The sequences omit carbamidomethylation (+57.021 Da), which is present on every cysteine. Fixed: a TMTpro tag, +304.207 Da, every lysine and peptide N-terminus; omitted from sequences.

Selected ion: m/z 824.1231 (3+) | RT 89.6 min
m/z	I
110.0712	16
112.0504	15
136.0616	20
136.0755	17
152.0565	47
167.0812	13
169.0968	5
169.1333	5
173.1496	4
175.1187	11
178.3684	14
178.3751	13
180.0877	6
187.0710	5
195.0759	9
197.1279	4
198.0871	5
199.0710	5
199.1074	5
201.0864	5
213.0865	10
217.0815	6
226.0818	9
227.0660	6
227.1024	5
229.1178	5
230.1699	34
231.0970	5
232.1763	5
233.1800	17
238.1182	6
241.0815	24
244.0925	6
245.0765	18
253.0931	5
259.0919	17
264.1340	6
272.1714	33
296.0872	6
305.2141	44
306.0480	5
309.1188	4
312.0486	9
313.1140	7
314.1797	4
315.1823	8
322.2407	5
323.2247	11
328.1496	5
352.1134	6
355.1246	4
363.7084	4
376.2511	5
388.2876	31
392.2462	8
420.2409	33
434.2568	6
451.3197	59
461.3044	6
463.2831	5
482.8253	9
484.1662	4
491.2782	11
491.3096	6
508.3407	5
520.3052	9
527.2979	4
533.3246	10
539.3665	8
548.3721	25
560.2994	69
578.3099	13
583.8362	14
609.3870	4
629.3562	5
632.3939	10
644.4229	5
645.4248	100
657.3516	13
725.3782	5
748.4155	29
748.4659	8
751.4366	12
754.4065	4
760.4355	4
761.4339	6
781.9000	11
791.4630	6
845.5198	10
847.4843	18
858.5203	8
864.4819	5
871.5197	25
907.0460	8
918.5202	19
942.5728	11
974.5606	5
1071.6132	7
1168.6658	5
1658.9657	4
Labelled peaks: y1 +K = 451.32 | y2 +P = 548.37 | y3 +P = 645.42 | y5 +PE = 871.52 | y10++ = 858.52 | y11++ +P = 907.05 | b1 +D = 420.24 | b2 +A = 491.28 | b3-H3PO4 = 560.30 | b4-H3PO4 = 657.35 | b5-H3PO4 = 754.41 | b9-H3PO4++ = 751.44 | b11-H3PO4++ = 864.48 | a1 = 392.25 | a2 = 463.28 | parent-H3PO4+++ = 791.46 | internal PAFK = 748.47 | internal PPAFK = 845.52 | internal PPPAFK = 942.57 | internal PAFKPE = 974.56 | cleaved tag = 305.21
Interpretation: DAS(+79.97)PPPAFKPEPPK - very strong, 99%
Molecular formula: C93[13C]21H180N19[15N]6O32P | Monoisotopic mass: 2469.3490 Da | Mass error: -0.6 ppm | Intensity explained: 38% | Backbone bonds with an ion: 8 of 13 | Taxon: Mus musculus | Order not fixed by the main ion series: P5-K9, P10-E11

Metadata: Organism: Mus musculus. Protease for the digest: trypsin. Which instrument and fragmentation? Orbitrap Fusion Lumos and HCD.